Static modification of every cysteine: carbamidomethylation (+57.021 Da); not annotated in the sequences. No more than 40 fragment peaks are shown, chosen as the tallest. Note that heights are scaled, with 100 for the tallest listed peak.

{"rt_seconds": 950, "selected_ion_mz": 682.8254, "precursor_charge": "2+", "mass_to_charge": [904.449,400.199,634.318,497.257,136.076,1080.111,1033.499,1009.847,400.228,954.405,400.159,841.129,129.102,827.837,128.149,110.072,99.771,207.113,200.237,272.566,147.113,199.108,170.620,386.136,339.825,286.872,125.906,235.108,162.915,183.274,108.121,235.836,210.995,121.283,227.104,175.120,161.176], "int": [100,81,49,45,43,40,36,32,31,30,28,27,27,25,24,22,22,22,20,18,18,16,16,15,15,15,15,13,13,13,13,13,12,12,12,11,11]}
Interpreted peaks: {"110.072": "H immonium", "136.076": "Y immonium", "175.120": "y1+", "207.113": "a2+", "235.108": "b2+", "497.257": "y4+", "634.318": "y5+", "904.449": "y8+", "1033.499": "y9+"}
Putative peptide: YAPEGNVHHQGR
Conf.: 99%
Formula: C58H85N21O18
Calculated monoisotopic mass: 1363.6381 Da
Error: -1.4 ppm
Intensity explained: 36%
Bond coverage: 6 of 11
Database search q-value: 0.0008

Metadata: Species: Schistosoma mansoni. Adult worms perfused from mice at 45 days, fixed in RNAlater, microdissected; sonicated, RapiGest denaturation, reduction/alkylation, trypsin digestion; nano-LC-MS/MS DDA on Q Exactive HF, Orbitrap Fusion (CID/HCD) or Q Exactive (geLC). Sample conditions: material: esophageal fragment; time: adult, 45 days after mouse infection. Cleavage enzyme: trypsin.